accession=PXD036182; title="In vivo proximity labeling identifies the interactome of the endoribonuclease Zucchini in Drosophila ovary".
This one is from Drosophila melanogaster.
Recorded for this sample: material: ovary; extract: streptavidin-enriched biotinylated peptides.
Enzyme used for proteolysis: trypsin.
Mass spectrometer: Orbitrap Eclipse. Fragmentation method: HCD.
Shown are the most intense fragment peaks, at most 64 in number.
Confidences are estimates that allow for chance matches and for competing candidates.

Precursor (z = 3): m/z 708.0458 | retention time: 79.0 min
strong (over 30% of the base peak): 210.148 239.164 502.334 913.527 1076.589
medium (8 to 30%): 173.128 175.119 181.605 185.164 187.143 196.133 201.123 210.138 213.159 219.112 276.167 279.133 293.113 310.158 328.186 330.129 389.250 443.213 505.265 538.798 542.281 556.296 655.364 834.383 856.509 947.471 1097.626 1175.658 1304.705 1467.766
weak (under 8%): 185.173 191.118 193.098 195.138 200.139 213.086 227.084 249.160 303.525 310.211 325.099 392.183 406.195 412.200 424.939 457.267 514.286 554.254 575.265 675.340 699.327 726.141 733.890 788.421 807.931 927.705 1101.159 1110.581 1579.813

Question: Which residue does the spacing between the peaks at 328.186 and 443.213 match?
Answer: The two peaks differ by 115.027; this matches aspartate (D), residue mass 115.027.

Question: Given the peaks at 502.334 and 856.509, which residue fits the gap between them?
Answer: The gap amounts to 354.175; the matching residue is lysine (K) with biotinylation at residue mass 354.173.

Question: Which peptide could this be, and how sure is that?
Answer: LVDDVIYEVYGK[+226.0776]LITR - 0.90

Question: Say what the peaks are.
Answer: 175.119 y1; 185.164 a2; 213.159 b2; 276.167 y2; 293.113 int YE; 328.186 b3; 330.129 int VDD; 389.250 y3; 392.183 int YEV; 406.195 int IYE; 412.200 int GK[+226.0776]; 443.213 b4; 457.267 y6^2; 502.334 y4; 505.265 int VIYE; 514.286 a5; 538.798 y7^2; 542.281 b5; 575.265 int YGK[+226.0776]; 655.364 b6; 856.509 y5; 913.527 y6; 947.471 b8; 1076.589 y7; 1175.658 y8; 1304.705 y9; 1467.766 y10